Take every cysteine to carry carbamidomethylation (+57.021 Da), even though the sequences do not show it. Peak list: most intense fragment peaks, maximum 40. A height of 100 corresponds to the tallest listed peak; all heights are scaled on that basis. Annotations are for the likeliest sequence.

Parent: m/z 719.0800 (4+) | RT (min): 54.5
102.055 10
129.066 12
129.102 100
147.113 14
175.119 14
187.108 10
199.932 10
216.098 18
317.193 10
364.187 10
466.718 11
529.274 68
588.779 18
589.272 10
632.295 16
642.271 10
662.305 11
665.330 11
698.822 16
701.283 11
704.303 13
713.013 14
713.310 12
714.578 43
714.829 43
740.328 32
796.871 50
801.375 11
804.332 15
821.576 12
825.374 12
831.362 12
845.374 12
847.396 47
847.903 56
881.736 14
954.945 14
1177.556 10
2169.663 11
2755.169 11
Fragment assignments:
mz,ion
175.119,y_1 +R
317.193,y_3 +AA
529.274,y_5 +PD
804.332,y_7 +CD
466.718,y_8^2 +K
588.779,y_10^2 +PF
632.295,y_11^2 +S
740.328,y_13^2 +SE
796.871,y_14^2 +L
847.396,y_15^2 +T
954.945,y_17^2 +NT
216.098,b_2 +TN
714.578,precursor-H2O^4
714.829,precursor-NH3^4
102.055,immonium E
847.903,y_15^2+i
Proposed sequence: TNGKGISCM(ox)NTTLSESPFKCDPDAAR
Certainty: good
Other contenders: none found
Modifications: oxidation on M9; Chemical formula: C116H189N35O44S3; Theoretical neutral mass: 2872.2790 Da; Backbone bonds with an ion: 12 of 25; Protein's organism: Homo sapiens; Stretches of unproven order: T1-N2, G3-M9, N10-T11, S14-E15, P17-F18, C20-D21, P22-D23

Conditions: The biological source of the sample is Homo sapiens. Proteolysis: trypsin. Method used for fragmentation: HCD.